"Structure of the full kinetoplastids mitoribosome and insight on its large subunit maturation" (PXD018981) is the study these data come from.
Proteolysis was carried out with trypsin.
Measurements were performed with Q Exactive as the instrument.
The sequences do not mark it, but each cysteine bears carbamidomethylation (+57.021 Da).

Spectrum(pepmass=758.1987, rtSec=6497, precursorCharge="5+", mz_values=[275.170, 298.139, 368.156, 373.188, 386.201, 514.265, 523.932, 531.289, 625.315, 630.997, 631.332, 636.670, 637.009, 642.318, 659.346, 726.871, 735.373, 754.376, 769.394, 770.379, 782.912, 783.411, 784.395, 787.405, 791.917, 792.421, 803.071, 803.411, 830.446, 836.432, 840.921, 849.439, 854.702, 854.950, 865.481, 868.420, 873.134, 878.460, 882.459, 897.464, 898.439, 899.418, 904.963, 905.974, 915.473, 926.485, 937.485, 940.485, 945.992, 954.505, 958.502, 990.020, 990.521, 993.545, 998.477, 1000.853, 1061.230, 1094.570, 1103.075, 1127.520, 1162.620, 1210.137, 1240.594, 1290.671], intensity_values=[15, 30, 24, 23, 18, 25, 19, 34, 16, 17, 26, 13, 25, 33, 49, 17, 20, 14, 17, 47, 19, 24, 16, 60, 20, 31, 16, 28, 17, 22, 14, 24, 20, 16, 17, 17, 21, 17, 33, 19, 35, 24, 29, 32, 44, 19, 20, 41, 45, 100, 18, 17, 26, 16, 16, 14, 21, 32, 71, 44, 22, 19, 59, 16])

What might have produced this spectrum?
1) LMQPHYEVEIKTLPEAPLIREQQQQQQQQQK (99%)

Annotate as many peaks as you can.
{"y2": 275.17, "int PEA": 298.14, "b3": 373.19, "y3-NH3": 386.20, "y4-NH3": 514.27, "y4": 531.29, "y15^3": 636.67, "y15^3 M+1": 637.01, "y5-NH3": 642.32, "y5": 659.35, "b12-NH3^2": 726.87, "b12^2": 735.37, "b6": 770.38, "b13-H2O^2": 782.91, "b13-NH3^2": 783.41, "y12-NH3^2": 784.40, "y6": 787.41, "b13^2": 791.92, "b13^2 M+1": 792.42, "y13-NH3^2": 840.92, "y13^2": 849.44, "y14-NH3^2": 897.46, "y7-NH3": 898.44, "b7": 899.42, "b15^2": 904.96, "y14^2": 905.97, "y7": 915.47, "b16^2": 940.49, "y15-NH3^2": 945.99, "y15^2": 954.51, "y16^2": 990.02, "y16^2 M+1": 990.52, "b8": 998.48, "b25^3": 1000.85, "y18-NH3^2": 1094.57, "y18^2": 1103.08, "b9": 1127.52, "y20^2": 1210.14, "b10": 1240.59}